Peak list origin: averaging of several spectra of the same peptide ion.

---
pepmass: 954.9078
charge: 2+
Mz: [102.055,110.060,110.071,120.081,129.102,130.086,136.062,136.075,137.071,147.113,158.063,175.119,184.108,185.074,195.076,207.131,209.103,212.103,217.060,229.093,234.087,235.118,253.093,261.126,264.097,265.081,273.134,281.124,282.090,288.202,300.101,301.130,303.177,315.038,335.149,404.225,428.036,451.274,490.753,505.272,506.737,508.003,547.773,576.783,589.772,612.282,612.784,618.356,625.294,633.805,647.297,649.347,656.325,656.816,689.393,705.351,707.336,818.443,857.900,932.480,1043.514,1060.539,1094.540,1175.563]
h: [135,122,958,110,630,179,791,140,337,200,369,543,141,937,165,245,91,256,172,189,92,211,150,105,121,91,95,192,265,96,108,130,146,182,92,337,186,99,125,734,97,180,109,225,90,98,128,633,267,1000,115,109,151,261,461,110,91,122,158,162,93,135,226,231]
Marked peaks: 175.119 y(1), 303.177 y(3), 404.225 y(4), 505.272 y(5), 618.356 y(6), 689.393 y(7), 818.443 y(8), 932.480 y(9), 1060.539 y(10), 1175.563 y(11), 656.816 y(12)++, 707.336 y(13)++, 1043.514 y(10)-NH3, 102.055 imm. E, 110.071 imm. H
ID: NT[Phospho]EATHDQNEALTTGAR (fair); alternatively NTEAT[Phospho]HDQNEALTTGAR (speculative)
The fragments leave the site open.

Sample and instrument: Organism(s): Escherichia coli. Precursor fragmentation: HCD.